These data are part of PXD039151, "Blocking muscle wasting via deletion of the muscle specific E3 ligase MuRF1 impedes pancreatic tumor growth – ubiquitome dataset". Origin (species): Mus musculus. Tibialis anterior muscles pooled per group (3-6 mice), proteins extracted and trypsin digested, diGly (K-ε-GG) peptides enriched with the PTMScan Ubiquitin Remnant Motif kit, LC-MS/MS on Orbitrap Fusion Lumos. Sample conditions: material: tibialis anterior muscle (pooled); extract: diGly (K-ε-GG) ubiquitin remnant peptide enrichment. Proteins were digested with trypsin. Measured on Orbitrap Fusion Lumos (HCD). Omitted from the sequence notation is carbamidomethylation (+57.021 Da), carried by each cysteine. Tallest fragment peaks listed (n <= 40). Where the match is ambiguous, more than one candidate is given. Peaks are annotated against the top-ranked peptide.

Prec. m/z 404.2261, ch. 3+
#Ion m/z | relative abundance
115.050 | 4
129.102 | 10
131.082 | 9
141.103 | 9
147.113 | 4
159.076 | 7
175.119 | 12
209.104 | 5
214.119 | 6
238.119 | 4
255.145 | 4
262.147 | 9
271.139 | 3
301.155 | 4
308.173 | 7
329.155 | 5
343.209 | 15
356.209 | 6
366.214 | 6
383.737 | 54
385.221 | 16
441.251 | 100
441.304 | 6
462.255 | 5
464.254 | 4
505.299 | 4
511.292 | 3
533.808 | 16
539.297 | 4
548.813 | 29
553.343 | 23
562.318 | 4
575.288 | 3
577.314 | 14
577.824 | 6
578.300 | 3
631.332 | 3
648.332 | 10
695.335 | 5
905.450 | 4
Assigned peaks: y1 175.12 | y3 343.21 | y5 553.34 | y7++ 383.74 | y8++ 441.25 | y9++ 562.32 | int(DGR) 329.16
Putative peptide: SK(+114.04)DGRPLPAR
Chance of being right: 0.99
Modified residues: a diglycine remnant of ubiquitin on K2
Chemical formula: C50H87N19O16
Theoretical neutral mass: 1209.6578 Da
Bond coverage: 6 of 9
Species: Mus musculus
Neutral mass: 1209.656 Da